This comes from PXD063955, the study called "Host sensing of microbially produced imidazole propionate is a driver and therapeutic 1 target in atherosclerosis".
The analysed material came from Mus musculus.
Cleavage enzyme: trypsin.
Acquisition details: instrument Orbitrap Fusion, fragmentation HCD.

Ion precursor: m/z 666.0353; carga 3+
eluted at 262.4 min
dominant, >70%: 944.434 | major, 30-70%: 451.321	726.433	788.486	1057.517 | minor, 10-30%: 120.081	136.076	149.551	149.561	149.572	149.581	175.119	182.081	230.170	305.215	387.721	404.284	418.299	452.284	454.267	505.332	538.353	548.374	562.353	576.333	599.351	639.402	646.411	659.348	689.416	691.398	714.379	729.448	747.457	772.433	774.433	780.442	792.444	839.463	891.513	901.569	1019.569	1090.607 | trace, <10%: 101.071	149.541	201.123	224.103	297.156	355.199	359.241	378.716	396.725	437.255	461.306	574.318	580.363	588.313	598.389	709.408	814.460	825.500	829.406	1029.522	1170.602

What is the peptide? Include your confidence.
(+304.21)-VGTETVQAPGSLVISAY
Estimated probability: 0.99

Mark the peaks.
182.081	y1
404.284	b1
461.306	b2
562.353	b3
691.398	b4
792.444	b5
891.513	b6
1019.569	b7
1090.607	b8
774.433	b5-18
101.071	immonium Q
136.076	immonium Y
305.215	intact tag
Probably mixed in: (+304.21)-FFDDDLLVSTSK(+304.21) (3+), giving y1 451.321, y2 538.353, b2 599.351, y3 639.402, b3 714.379, y4 726.433, y5 825.500, b4 829.406, b5 944.434, b6 1057.517, b7 1170.602